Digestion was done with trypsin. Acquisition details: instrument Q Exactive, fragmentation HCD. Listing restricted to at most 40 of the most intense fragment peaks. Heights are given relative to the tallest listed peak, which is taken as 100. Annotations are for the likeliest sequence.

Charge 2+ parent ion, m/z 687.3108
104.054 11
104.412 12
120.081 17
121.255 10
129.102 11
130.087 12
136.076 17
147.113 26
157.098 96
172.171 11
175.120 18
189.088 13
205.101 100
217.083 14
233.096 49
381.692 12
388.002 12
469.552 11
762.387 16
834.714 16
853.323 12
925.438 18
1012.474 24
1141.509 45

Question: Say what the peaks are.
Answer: y1 +K 147.113, y6 762.387, y6++ 381.692, y7 +Y 925.438, y8 +S 1012.474, y9 +E 1141.509, b2 +TM 233.096, y1-H2O 129.102, y1-NH3 130.087, a2 205.101, internal ES-CO 189.088, internal ES 217.083, imm(M) 104.054, imm(Y) 136.076

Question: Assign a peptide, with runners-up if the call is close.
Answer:
  TMESYC[Carbamidomethyl]QDVLK | 99%

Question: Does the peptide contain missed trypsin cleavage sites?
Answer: The peptide contains none.

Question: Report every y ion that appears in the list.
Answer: y1, y6, y7, y8 and y9.